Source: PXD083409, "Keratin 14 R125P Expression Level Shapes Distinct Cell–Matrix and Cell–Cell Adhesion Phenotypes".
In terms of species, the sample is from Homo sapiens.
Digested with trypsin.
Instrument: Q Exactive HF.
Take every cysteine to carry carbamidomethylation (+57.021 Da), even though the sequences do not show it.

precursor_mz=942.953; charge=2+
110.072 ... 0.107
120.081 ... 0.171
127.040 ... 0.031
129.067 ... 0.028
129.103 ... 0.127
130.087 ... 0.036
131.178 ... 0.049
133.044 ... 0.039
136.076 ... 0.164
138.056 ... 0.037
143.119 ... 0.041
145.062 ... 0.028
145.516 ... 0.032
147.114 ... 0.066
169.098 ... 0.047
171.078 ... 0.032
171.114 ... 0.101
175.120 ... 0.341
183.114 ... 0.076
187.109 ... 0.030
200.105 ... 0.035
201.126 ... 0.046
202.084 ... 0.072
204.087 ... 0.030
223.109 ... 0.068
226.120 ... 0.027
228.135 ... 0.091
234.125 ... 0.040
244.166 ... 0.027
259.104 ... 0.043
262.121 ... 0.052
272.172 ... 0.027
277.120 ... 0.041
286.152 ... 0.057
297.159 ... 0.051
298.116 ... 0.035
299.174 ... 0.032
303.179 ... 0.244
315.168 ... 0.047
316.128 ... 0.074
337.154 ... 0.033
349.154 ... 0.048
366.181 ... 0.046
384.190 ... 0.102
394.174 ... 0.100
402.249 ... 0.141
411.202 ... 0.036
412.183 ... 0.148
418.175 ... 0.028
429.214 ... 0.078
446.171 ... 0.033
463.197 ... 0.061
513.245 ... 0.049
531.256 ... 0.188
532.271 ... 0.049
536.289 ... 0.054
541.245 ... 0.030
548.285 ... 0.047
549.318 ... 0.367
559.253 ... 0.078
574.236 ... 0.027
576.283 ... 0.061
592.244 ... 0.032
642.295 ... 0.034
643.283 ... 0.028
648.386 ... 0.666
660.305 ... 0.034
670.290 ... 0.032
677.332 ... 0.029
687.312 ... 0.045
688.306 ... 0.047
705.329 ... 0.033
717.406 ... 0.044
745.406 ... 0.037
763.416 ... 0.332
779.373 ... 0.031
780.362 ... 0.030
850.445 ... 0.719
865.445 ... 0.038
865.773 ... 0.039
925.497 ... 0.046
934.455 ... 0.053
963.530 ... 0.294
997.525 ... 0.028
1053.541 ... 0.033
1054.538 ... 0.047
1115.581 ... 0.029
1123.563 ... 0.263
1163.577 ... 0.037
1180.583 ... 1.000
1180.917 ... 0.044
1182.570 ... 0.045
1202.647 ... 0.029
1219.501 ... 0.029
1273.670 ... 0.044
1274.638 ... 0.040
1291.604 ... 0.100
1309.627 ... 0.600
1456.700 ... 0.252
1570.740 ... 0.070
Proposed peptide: LGGSNFEGCISN(deam)VFVQR, almost certain, 99%
PTMs: deamidation on N12
Molecular formula: C81H125N23O27S
Explained intensity: 71%
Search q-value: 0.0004
Measured neutral mass: 1883.891 Da
Assigned peaks: {"1180.583": "y10", "850.445": "y7", "648.386": "y5", "1309.627": "y11", "549.318": "y4", "175.120": "y1", "763.416": "y6", "963.530": "y8", "1123.563": "y9", "1456.700": "y12", "303.179": "y2", "120.081": "Imm-F", "412.183": "b5-17", "402.249": "y3", "171.114": "b2", "228.135": "b3", "429.214": "b5", "559.253": "b6-17", "183.114": "int(IS-18)", "316.128": "int(GGSN)", "202.084": "int(SN)", "1570.740": "y13", "576.283": "b6", "286.152": "y2-17", "262.121": "int(NF)", "297.159": "b4-18", "349.154": "int(SNF)", "548.285": "a6", "315.168": "b4", "201.126": "int(IS)", "687.312": "b7-18", "259.104": "int(GSN)", "277.120": "int(FE)", "143.119": "a2", "234.125": "int(NF-28)", "133.044": "Imm-C(cam)", "411.202": "b5-18", "705.329": "b7", "1219.501": "b12-18", "677.332": "a7", "418.175": "int(GCIS)", "145.062": "int(GS)"}